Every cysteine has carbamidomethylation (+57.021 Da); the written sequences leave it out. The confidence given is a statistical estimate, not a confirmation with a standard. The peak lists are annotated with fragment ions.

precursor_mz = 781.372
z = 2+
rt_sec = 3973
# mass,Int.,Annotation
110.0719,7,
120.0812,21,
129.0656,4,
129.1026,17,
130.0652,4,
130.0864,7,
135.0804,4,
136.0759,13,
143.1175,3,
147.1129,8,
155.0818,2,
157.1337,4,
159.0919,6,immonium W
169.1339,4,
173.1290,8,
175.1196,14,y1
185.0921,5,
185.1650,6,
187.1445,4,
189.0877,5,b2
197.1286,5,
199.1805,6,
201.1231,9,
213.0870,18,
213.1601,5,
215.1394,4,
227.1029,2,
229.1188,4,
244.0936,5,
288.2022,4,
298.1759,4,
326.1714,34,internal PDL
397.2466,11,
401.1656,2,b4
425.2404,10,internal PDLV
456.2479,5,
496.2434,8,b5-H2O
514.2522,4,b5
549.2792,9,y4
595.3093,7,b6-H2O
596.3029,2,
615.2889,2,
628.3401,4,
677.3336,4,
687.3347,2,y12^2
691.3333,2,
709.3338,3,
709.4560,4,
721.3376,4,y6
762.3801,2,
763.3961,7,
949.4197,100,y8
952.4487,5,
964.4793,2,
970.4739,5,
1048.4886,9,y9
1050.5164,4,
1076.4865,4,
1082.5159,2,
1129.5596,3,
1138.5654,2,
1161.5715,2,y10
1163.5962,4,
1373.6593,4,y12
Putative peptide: TSPDLVPMGDWTSR - high, 99%
PTMs: none; Matched intensity: 45%; Order taken from the database: T1-S2, P3-D4, P7-M8, G9-D10, W11-S13

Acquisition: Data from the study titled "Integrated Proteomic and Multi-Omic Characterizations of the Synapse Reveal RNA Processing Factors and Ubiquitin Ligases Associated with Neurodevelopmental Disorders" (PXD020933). Species listed for the study: Homo sapiens and Mus musculus. Sample conditions: strain: hiPSC-derived induced neurons; material: induced neurons; time: 3 weeks; extract: postsynaptic density fraction. Peptides were produced with trypsin as the protease. Run on Q Exactive, fragmented with HCD.